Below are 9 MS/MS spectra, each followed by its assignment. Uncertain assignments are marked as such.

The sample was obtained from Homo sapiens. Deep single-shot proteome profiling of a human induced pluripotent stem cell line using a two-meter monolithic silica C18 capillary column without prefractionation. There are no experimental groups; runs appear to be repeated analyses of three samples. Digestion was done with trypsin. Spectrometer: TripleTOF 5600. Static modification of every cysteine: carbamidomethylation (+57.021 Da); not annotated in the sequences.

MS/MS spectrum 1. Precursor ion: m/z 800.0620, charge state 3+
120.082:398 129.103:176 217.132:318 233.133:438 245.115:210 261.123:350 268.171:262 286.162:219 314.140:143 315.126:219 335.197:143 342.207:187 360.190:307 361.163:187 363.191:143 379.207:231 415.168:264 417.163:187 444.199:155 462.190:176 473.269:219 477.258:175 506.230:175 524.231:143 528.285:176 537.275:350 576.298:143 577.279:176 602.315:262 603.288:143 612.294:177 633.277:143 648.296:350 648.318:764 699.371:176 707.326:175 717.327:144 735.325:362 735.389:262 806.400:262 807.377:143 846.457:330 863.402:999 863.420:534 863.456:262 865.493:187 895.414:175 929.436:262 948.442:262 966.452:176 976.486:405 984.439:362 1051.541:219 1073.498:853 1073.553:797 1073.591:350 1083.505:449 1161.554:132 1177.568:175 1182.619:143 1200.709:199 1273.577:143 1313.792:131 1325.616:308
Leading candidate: STGSFPFPYVLEPLGASPSETSK, probability 90%
Molecular formula: C110H164N24O36; Error: -4.1 ppm; Protein's organism: Homo sapiens; Neutral mass: 2397.164 Da
What each peak is:
* 335.197 = y3
* 648.318 = y6
* 806.400 = y8
* 863.402 = y9
* 976.486 = y10
* 1073.553 = y11
* 537.275 = y11++
* 984.439 = b9
* 1083.505 = b10
* 1325.616 = b12
* 129.103 = y1-H2O
* 717.327 = y7-H2O
* 699.371 = y14-NH3++
* 315.126 = b4-H2O
* 462.190 = b5-H2O
* 966.452 = b9-H2O
* 360.190 = PYV internal
* 602.315 = PYVLE internal
* 120.082 = Imm-F

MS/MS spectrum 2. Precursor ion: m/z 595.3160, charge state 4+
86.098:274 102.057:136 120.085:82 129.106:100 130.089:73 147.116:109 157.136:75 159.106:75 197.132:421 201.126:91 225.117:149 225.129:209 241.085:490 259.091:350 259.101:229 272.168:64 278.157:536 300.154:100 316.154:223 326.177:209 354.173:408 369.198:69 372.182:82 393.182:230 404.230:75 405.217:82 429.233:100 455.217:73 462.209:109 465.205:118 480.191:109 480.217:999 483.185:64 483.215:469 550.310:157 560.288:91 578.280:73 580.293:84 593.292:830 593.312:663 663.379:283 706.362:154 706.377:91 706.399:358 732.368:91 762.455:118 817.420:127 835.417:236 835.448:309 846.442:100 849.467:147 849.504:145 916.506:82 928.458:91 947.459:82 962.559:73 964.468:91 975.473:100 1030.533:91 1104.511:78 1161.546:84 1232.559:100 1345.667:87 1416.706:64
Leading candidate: AIDALREFNEEGALSVLQQFK, probability 90%
Molecular formula: C106H168N28O34; Error: +3.0 ppm; Protein's organism: Homo sapiens; Neutral mass: 2377.235 Da
What each peak is:
* 663.379 = y5
* 762.455 = y6
* 849.467 = y7
* 962.559 = y8
* 300.154 = b3
* 916.506 = b8
* 1030.533 = b9
* 580.293 = b10++
* 404.230 = y3-H2O
* 405.217 = y3-NH3
* 157.136 = a2
* 86.098 = Imm-L/I

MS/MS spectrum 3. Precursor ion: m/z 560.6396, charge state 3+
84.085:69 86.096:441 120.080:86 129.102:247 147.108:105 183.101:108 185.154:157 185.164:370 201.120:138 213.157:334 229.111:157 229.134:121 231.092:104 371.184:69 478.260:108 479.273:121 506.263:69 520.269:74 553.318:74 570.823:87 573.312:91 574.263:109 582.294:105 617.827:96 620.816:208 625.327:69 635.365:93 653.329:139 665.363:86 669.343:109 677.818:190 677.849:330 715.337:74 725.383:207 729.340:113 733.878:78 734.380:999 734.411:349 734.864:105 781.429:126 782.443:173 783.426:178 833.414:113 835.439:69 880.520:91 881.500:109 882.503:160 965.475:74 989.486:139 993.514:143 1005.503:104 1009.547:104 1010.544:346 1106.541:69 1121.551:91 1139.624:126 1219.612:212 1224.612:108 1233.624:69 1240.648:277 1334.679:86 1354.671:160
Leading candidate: LVINTEEVFRPYAK as its M+1 isotope, probability 85% / none of these, probability 15%
Molecular formula: C78H123N19O22; Neutral mass: 1678.897 Da (M+1 peak)
What each peak is:
* 478.260 = y4
* 781.429 = y6
* 880.520 = y7
* 1009.547 = y8
* 733.878 = y12++
* 783.426 = y13++
* 213.157 = b2
* 129.102 = y1-H2O
* 201.120 = y2-NH3
* 1121.551 = y9-NH3
* 725.383 = y12-NH3++
* 185.164 = a2
* 86.096 = Imm-L/I
* 120.080 = Imm-F
* 734.380 = y12++ isotope
* 1010.544 = y8 isotope

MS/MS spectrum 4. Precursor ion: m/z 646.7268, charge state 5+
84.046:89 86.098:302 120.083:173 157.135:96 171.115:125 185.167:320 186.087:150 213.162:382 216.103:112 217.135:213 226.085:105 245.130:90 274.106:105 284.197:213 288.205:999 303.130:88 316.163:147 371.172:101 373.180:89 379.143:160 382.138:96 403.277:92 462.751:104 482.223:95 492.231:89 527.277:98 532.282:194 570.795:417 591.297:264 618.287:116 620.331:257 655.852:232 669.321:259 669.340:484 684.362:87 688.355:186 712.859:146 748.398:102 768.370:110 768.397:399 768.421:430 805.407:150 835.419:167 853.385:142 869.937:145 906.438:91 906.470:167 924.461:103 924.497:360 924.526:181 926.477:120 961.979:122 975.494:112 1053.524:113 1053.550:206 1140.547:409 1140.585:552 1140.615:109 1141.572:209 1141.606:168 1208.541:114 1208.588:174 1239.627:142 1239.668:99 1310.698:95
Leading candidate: LVAFCPFASSQVALENANAVSEGVVHEDLR, probability 99%
Molecular formula: C141H221N39O46S; Error: +3.2 ppm; Protein's organism: Homo sapiens; Neutral mass: 3228.598 Da
What each peak is:
* 288.205 = y2
* 532.282 = y4
* 669.340 = y5
* 768.397 = y6
* 924.497 = y8
* 462.751 = y8++
* 1053.524 = y9
* 527.277 = y9++
* 1140.547 = y10
* 570.795 = y10++
* 1239.627 = y11
* 620.331 = y11++
* 1310.698 = y12
* 655.852 = y12++
* 712.859 = y13++
* 748.398 = y14++
* 805.407 = y15++
* 869.937 = y16++
* 926.477 = y17++
* 961.979 = y18++
* 213.162 = b2
* 284.197 = b3
* 591.297 = b5
* 688.355 = b6
* 835.419 = b7
* 906.470 = b8
* 1208.588 = b11
* 975.494 = b9-H2O
* 185.167 = a2
* 171.115 = VA internal
* 186.087 = NA internal
* 217.135 = PF-CO internal
* 245.130 = PF internal
* 274.106 = SEG internal
* 303.130 = SSQ internal
* 371.172 = NANA internal
* 382.138 = HED internal
* 84.046 = Imm-E-H2O
* 86.098 = Imm-L/I
* 120.083 = Imm-F

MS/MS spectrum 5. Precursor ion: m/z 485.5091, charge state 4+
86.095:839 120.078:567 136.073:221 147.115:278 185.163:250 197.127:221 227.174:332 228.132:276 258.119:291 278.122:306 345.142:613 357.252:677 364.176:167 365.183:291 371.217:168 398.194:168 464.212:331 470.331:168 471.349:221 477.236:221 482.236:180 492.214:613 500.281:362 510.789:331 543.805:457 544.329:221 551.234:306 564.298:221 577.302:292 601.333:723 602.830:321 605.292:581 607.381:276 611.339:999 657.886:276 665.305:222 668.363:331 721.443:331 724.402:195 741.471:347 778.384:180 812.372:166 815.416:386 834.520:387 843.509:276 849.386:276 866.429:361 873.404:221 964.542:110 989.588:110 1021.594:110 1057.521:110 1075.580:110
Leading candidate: FSQELLSNGELNHLPLK, probability 99%
Molecular formula: C87H139N23O27; Error: -7.1 ppm; Protein's organism: Homo sapiens; Neutral mass: 1938.007 Da
What each peak is:
* 147.115 = y1
* 357.252 = y3
* 470.331 = y4
* 607.381 = y5
* 721.443 = y6
* 834.520 = y7
* 510.789 = y9++
* 611.339 = y11++
* 492.214 = b4
* 605.292 = b5
* 602.830 = y11-NH3++
* 464.212 = a4
* 577.302 = a5
* 345.142 = SQE internal
* 86.095 = Imm-L/I
* 120.078 = Imm-F

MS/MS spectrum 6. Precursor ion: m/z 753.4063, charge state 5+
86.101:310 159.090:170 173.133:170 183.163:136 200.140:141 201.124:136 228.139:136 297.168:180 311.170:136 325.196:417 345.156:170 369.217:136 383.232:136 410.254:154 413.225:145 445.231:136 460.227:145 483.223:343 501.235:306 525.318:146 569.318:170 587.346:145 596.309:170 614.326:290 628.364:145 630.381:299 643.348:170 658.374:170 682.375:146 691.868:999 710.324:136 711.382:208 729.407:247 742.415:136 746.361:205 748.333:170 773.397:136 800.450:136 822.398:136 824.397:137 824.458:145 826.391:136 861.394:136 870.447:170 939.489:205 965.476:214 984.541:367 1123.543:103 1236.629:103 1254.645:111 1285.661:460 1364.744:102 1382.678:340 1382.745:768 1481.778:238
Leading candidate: VGSAADIPINISETDLSLLTATVVPPSGREEPCLLK, probability 60% / none of these, probability 40%
Neutral mass: 3761.995 Da
What each peak is:
* 630.381 = y5
* 1285.661 = y11
* 643.348 = y11++
* 1382.745 = y12
* 691.868 = y12++
* 1481.778 = y13
* 501.235 = b6
* 614.326 = b7
* 711.382 = b8
* 824.458 = b9
* 870.447 = y7-H2O
* 483.223 = b6-H2O
* 596.309 = b7-H2O

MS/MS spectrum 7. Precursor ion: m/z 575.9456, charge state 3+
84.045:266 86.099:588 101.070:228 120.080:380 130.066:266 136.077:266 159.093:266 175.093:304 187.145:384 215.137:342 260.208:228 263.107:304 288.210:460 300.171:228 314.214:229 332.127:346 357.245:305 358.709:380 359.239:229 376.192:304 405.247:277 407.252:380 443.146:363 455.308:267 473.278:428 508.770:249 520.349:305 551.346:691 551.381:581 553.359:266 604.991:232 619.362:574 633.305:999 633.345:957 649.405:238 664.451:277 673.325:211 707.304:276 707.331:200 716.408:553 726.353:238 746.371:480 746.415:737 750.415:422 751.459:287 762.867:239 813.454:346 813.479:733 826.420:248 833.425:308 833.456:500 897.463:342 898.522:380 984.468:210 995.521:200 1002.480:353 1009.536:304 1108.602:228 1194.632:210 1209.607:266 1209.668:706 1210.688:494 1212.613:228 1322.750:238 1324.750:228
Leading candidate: MAEFLDWSLCNLAR, probability 90%
Molecular formula: C76H116N20O22S2; Error: +7.8 ppm; Protein's organism: Homo sapiens; Neutral mass: 1724.815 Da
What each peak is:
* 359.239 = y3
* 473.278 = y4
* 633.305 = y5
* 833.425 = y7
* 332.127 = b3
* 707.304 = b6
* 1002.480 = y8-NH3
* 175.093 = a2
* 84.045 = Imm-E-H2O
* 86.099 = Imm-L/I
* 120.080 = Imm-F
* 159.093 = Imm-W

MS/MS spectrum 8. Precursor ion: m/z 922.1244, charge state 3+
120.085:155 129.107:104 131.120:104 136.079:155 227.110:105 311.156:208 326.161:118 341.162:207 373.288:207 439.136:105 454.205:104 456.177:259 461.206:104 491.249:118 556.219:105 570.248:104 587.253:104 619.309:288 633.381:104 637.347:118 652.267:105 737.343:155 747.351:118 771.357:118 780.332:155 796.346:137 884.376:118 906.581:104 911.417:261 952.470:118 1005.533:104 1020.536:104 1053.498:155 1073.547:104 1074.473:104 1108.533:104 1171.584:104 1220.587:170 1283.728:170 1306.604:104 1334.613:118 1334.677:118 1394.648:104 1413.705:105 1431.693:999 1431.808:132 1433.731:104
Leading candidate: LQYDVYQYFLPENDLTEEMLLK, probability 60% / none of these, probability 40%
Neutral mass: 2763.351 Da
What each peak is:
* 373.288 = y3
* 1334.677 = y11
* 1431.693 = y12
* 619.309 = b5
* 1073.547 = y9-H2O
* 1413.705 = y12-H2O
* 1171.584 = y19-H2O++

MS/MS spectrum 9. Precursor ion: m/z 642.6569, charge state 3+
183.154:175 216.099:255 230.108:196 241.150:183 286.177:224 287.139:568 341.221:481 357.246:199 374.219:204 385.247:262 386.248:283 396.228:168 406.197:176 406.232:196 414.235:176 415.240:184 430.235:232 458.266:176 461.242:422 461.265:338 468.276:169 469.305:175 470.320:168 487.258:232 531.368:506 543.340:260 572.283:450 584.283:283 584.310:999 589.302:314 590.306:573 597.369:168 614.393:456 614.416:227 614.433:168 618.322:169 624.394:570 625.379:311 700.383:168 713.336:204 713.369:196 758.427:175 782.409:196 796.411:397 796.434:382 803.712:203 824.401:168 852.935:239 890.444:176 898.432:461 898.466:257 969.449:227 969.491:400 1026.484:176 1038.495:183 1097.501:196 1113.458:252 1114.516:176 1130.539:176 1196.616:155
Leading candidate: TNAITLGSAQAGQEPGPGEK, probability 90%
Molecular formula: C80H132N24O31; Error: -0.1 ppm; Protein's organism: Homo sapiens; Neutral mass: 1924.949 Da
What each peak is:
* 430.235 = y4
* 487.258 = y5
* 584.310 = y6
* 713.336 = y7
* 898.432 = y9
* 969.449 = y10
* 1097.501 = y11
* 713.369 = y15++
* 216.099 = b2
* 287.139 = b3
* 1196.616 = b13-NH3
* 286.177 = AIT internal
* 385.247 = ITLG internal